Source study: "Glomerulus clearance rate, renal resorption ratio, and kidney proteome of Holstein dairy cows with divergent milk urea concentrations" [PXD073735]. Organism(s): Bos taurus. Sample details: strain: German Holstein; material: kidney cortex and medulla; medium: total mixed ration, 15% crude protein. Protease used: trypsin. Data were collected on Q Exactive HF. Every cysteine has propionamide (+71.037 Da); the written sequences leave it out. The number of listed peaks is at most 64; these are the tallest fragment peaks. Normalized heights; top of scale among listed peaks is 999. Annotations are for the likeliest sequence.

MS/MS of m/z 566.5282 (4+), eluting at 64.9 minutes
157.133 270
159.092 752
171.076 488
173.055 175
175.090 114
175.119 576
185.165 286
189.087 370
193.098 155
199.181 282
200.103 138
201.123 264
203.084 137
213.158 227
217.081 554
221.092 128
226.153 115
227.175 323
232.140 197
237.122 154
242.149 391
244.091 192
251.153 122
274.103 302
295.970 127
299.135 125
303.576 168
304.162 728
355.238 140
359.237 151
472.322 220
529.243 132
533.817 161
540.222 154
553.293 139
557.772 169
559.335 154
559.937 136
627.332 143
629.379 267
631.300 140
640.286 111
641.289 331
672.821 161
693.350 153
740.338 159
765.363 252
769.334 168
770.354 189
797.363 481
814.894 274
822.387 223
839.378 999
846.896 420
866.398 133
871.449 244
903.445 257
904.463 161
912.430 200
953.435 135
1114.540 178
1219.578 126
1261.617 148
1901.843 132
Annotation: y1 (175.119); y2 (304.162); y6 (839.378); y8 (1114.540); y8(2+) (557.772); y9 (1261.617); y9(2+) (631.300); y11(2+) (740.338); y12(2+) (797.363); y13(2+) (846.896); y14(2+) (903.445); b2 (217.081); b3 (274.103); y12-CH4SO(2+) (765.363); y13-CH4SO(2+) (814.894); b6-H2O (553.293); a2 (189.087); internal DG (173.055); internal LV-CO (185.165); internal LL-CO (199.181); internal LV (213.158); internal KP (226.153); internal LL (227.175); internal GAL (242.149); internal DGA (244.091); imm W (159.092)
Assignment: TDGALLVNAM[+15.9949]FFKPHWDER, firm
Calculated monoisotopic mass: 2262.0892 Da
Precursor error: -2.4 ppm
Matched intensity: 57%
Cleavages seen: 11 of 18
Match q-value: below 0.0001
Species: Bos taurus
Neutral mass: 2262.084 Da
Residues whose order the peaks leave open: T1-D2, A4-L5, A9-M10, F12-K13, P14-D17